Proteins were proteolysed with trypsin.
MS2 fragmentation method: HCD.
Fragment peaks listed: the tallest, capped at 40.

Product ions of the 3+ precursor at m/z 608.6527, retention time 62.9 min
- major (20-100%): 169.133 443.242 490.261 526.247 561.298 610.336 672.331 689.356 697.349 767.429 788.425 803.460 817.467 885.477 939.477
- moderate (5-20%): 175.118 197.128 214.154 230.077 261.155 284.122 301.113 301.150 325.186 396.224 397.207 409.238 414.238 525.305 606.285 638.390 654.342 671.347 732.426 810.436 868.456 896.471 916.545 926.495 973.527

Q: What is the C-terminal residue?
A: K (lysine).

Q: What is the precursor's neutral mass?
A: From (m/z − 1.00728) × 3 we get 1822.936 Da.

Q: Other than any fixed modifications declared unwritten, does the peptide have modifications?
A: Yes, the peptide bears carbamylation on the N-terminus.

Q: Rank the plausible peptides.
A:
- [+43.0058]-EKLPGELEPVQATQNK (0.99)

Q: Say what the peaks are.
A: 169.13 = PV-CO internal; 197.13 = PV internal; 261.16 = y2; 284.12 = b2-NH3; 301.15 = b2; 325.19 = PVQ internal; 396.22 = b3-H2O; 397.21 = b3-NH3; 414.24 = b3; 443.24 = y8²⁺; 490.26 = y4; 526.25 = PGELE internal; 561.30 = y5; 671.35 = y6-H2O; 672.33 = y6-NH3; 689.36 = y6; 697.35 = b6; 788.43 = y7; 810.44 = b7; 868.46 = y8-NH3; 885.48 = y8; 939.48 = b8